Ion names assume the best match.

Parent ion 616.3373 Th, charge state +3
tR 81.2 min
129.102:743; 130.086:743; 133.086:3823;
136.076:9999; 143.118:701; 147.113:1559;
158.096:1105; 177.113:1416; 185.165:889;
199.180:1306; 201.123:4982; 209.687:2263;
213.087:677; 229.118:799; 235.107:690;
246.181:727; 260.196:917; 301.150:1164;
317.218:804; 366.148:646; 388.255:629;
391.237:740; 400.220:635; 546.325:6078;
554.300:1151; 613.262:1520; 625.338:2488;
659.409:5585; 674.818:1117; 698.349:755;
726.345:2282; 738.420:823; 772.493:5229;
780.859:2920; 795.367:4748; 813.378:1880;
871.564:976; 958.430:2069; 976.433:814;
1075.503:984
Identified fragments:
129.102 → y1-H2O
130.086 → y1-NH3
136.076 → imm. Y
147.113 → y1
201.123 → int(LS)
229.118 → int(LD)
246.181 → y2
301.150 → int(GTAA)
317.218 → y3
388.255 → y4
546.325 → y6
613.262 → b5
659.409 → y7
698.349 → a6
726.345 → b6
772.493 → y8
795.367 → b7-H2O
813.378 → b7
871.564 → y9
958.430 → b8-H2O
976.433 → b8
1075.503 → b9
Possible identities: {"[+26.0157]-WLDDGLSYVIIGTAAVK": 0.90}
Modifications: an acetaldehyde adduct on the N-terminus; Calculated monoisotopic mass: 1845.9877 Da; Error: +1.3 ppm; Share of listed intensity explained: 69%; Backbone bonds with an ion: 11 of 16; Species: Cupriavidus necator; Order not shown by the fragments: W1-G5, G12-T13

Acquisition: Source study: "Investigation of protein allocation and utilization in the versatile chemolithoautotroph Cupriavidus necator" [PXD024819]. The specimen is from Cupriavidus necator H16. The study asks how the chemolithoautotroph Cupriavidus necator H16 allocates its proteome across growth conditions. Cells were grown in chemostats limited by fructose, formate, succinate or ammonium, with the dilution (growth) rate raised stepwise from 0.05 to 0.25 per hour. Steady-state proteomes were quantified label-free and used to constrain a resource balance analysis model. Recorded for this sample: strain: H16 (DSM 428); genome: GCA_000009285.2; material: whole cells; setting: chemostat steady state; medium: minimal medium, ammonium limitation (fructose carbon source); dilution rate: 0.25 per hour. Proteins were cut into peptides with trypsin. For these measurements the instrument was Q Exactive HF and fragmentation was done by HCD.